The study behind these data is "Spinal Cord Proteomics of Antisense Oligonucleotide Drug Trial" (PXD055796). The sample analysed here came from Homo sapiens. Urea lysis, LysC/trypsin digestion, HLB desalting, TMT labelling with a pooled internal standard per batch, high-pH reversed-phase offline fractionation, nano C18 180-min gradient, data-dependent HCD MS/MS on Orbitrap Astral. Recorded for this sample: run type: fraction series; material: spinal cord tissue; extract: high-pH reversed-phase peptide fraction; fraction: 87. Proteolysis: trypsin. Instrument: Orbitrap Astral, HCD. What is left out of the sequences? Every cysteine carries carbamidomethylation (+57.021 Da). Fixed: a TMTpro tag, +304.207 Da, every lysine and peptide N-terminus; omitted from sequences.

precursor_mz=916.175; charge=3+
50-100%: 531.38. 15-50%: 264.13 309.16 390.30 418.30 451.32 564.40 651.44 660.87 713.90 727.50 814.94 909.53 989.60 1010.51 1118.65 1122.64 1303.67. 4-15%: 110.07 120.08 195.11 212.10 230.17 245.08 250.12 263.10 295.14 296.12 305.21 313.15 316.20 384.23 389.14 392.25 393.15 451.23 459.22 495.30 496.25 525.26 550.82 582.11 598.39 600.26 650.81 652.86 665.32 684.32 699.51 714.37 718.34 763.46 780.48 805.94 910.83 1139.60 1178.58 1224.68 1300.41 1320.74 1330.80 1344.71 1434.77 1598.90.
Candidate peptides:
- ILPVFDEPPNPTNVEESLK - very high
Explained intensity: 67%
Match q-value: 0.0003
Protein match: Tropomodulin-3 (TMOD3, Q9NYL9)
Residues: 173-191
Observed mass: 2745.503 Da
Interpreted peaks: {"y1": 451.32, "y2": 564.40, "y3": 651.44, "y4": 780.48, "y5": 909.53, "y7": 1122.64, "y9": 1320.74, "y9^2+": 660.87, "y10": 1434.77, "y12^2+": 814.94, "y15^2+": 1010.51, "b1": 418.30, "b2": 531.38, "b4": 727.50, "b6": 989.60, "b7": 1118.65, "y4-NH3": 763.46, "y12-H2O^2+": 805.94, "a1": 390.30, "a4": 699.51, "int PP": 195.11, "int PN": 212.10, "int DE": 245.08, "int FD": 263.10, "int NPT-H2O": 295.14, "int PPN": 309.16, "int NPT": 313.15, "int PVFD": 459.22, "Imm-F": 120.08, "cleaved tag": 305.21}